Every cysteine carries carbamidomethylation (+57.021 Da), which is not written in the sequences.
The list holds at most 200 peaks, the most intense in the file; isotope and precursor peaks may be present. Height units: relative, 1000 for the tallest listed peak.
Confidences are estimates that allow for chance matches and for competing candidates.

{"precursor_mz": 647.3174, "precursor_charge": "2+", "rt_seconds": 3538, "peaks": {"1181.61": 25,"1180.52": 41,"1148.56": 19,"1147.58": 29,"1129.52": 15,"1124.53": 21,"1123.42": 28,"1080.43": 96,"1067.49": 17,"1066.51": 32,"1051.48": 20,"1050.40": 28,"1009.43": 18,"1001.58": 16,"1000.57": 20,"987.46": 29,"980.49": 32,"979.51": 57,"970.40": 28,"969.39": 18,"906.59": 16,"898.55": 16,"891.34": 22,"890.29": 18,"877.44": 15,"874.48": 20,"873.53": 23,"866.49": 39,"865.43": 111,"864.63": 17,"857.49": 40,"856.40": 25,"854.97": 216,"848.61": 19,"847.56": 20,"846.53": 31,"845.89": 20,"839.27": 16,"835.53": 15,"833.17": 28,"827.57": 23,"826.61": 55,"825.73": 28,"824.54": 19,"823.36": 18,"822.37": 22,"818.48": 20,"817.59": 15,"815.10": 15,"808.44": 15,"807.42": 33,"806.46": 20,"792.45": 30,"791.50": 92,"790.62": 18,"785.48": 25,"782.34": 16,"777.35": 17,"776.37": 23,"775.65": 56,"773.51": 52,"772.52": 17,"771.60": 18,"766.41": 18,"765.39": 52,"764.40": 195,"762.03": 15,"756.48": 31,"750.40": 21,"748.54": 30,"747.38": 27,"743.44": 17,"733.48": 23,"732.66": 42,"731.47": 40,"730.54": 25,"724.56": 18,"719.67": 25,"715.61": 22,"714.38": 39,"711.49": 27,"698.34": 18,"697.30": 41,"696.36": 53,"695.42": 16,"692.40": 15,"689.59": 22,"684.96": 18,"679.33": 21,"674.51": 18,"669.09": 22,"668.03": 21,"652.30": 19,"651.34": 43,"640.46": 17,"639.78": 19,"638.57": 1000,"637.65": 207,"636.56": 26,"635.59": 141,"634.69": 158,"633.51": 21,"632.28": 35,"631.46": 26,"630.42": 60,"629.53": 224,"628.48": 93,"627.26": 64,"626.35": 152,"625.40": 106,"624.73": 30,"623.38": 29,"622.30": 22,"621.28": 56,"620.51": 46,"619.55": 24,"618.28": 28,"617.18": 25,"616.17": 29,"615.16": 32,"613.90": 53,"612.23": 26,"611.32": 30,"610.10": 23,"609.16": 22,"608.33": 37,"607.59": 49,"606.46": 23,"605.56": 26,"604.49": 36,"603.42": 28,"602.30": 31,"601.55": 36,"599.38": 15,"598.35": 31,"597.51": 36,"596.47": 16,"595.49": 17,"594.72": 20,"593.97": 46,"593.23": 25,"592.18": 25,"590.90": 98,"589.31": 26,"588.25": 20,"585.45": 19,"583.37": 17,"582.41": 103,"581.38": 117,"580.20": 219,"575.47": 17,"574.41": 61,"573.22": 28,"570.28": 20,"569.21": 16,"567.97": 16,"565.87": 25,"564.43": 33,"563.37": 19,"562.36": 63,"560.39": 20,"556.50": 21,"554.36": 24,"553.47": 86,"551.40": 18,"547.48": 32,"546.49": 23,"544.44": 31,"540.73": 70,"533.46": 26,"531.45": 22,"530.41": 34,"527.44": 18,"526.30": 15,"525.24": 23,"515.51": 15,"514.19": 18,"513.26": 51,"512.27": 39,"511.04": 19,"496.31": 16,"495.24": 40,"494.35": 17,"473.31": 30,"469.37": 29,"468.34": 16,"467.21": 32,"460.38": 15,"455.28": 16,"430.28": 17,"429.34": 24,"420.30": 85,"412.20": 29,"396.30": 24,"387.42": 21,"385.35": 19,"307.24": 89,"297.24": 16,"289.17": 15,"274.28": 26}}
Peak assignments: y2 (307.24), y3 (420.30), y4 (580.20), y5 (651.34), y6 (764.40), y7 (865.43), y8 (979.51), y9 (1066.51), y11 (1180.52), y11++ (590.90), b8 (714.38), b10 (987.46), b11 (1147.58), y10-H2O++ (553.47), b5-NH3 (412.20), b6-H2O (512.27), b6-NH3 (513.26), b7-H2O (625.40), b7-NH3 (626.35), b8-H2O (696.36), b9-H2O (856.40), prec-H2O++ (638.57), b6-NH3 13C (514.19), b7-NH3 13C (627.26), y5 13C (652.30), y6 13C (765.39), y7 13C (866.49), y8 13C (980.49), y9 13C (1067.49), b11 13C (1148.56), y11 13C (1181.61)
Sequence: IGGSNTLACLCK, confident, 99%
Modifications: only the fixed ones | Molecular formula: C52H92N16O18S2 | Explained intensity: 35% | Backbone bonds with an ion: 10 of 11 | Neutral mass: 1292.620 Da | Specificity: one end was not made by the enzyme

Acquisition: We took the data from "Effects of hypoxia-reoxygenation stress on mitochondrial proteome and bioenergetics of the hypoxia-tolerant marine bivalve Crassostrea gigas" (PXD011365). The sample comes from Magallana gigas. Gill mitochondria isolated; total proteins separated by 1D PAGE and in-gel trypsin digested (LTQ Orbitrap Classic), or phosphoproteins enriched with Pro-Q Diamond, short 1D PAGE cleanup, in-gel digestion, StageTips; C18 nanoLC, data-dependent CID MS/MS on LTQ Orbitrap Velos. Experimental condition: material: gill mitochondria; extract: phosphoprotein-enriched mitochondrial proteins. The proteins underwent trypsin digestion. Fragmentation was carried out by CID. Fragments were measured at unit resolution, so match them within 0.5 m/z.